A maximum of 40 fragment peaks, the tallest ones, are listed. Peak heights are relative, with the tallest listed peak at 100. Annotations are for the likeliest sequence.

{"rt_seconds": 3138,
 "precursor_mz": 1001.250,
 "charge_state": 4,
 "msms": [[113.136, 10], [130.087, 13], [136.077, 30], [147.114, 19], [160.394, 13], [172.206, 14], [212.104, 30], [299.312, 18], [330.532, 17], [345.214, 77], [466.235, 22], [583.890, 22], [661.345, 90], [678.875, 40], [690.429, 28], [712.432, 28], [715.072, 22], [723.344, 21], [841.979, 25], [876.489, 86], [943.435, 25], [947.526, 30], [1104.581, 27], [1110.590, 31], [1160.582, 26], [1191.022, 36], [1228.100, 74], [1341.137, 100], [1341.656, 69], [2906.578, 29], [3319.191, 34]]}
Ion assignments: 130.087 -> y1-NH3 | 136.077 -> immonium Y | 147.114 -> y1 | 212.104 -> int(PN) | 661.345 -> y12++ | 678.875 -> b12++ | 690.429 -> y6 | 712.432 -> b6 | 876.489 -> y8 | 947.526 -> y9 | 1110.590 -> y10 | 1228.100 -> b22++ | 1341.137 -> b24++
First choice: AKRGWIPASFLEPLDSPDETEDPEPNYAGEPYVAIK (prob. 90%)
Molecular formula: C182H269N43O59
Calculated monoisotopic mass: 4000.9371 Da
Bond coverage: 9 of 35
Neutral mass: 4000.971 Da
Order not shown by the fragments: A1-I6, P7-E12, P13-D22, P23-E24, P25-N26, G29-E30, P31-I35

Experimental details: The sample was obtained from Homo sapiens. Digestion enzyme: trypsin. Fragmented by HCD.